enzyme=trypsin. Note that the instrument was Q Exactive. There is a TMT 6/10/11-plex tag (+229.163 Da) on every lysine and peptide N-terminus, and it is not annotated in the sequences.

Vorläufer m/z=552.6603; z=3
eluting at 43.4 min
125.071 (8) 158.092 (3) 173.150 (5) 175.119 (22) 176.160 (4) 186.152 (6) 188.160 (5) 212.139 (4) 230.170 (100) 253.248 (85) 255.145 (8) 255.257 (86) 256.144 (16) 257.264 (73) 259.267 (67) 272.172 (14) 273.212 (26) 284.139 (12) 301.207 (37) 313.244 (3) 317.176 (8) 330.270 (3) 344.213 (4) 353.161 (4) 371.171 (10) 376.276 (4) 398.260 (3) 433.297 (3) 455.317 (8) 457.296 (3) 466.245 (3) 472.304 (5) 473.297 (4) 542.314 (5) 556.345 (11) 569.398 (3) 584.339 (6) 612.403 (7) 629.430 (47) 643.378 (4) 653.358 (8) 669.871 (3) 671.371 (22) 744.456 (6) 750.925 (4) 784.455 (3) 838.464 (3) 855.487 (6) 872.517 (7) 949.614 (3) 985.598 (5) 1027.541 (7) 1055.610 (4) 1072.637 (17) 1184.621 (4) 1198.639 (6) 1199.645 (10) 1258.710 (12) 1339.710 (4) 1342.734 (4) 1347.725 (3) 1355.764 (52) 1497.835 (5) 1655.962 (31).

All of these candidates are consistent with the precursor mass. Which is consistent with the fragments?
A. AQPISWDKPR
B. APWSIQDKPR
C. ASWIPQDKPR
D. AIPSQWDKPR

Choice B, APWSIQDKPR.

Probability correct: 0.99
Fragment ions:
mz,ion
230.170,whole tag
1355.764,y9
629.430,y3
301.207,b1
1655.962,parent
273.212,a1
671.371,b4
175.119,y1
1072.637,y7
272.172,y2
1258.710,y8
556.345,a3
371.171,PWS internal
653.358,b4-H2O
255.145,y2-NH3
1027.541,b7
612.403,y3-NH3
872.517,y5
584.339,b3
744.456,y4
855.487,y5-NH3
985.598,y6
643.378,a4
353.161,PWS-H2O internal
1055.610,y7-NH3
784.455,b5
398.260,b2
158.092,y1-NH3
669.871,y9-NH3^2